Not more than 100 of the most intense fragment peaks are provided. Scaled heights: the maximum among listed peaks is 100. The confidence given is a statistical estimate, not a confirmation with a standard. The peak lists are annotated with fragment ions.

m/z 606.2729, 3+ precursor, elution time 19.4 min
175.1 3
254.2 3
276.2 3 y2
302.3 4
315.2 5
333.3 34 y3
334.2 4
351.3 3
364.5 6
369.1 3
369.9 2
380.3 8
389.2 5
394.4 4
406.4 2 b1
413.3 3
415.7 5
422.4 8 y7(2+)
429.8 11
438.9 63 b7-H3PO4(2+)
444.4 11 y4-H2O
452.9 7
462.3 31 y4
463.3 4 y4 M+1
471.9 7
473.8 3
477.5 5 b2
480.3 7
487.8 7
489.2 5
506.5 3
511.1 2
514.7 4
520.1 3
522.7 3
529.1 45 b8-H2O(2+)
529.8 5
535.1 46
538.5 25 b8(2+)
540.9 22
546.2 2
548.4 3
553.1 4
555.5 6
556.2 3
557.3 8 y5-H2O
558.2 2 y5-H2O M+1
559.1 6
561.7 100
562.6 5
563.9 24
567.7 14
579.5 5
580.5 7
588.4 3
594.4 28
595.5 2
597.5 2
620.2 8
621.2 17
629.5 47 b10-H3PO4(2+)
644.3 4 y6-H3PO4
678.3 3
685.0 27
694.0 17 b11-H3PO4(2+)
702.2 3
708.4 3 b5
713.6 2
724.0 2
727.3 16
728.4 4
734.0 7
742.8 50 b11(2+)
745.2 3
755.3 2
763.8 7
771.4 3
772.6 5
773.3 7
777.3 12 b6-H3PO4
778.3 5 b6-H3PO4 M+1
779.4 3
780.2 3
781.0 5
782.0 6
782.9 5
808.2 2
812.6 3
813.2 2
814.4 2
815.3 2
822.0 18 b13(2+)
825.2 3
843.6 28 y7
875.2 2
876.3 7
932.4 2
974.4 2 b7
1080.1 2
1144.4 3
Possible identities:
- (+304.21)-TASGSS(+79.97)VTS(+79.97)LEGTR (confidence 40%)
- (+304.21)-TASGSS(+79.97)VT(+79.97)SLEGTR (confidence 20%)
- (+304.21)-TASGS(+79.97)SVTS(+79.97)LEGTR (confidence 10%)
- (+304.21)-TASGS(+79.97)SVT(+79.97)SLEGTR (confidence 10%)
Protein match: Protein NDRG1 (Ndrg1, Q62433)

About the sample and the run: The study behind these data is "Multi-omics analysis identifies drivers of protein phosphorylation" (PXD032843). The sample comes from Mus musculus. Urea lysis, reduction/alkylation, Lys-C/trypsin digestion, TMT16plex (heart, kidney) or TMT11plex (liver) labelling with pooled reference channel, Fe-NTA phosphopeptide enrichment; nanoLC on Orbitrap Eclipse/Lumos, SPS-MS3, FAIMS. Experimental condition: strain: Collaborative Cross strains (mixed in multiplex); material: kidney; treatment: fasted 6 hours; extract: Fe-NTA phosphopeptide enrichment; multiplexed samples: male and female mice of 58 Collaborative Cross strains plus pooled reference. The peptides come from proteins digested with trypsin. The data were collected using CID fragmentation. Fragment m/z values are accurate only to about 0.5.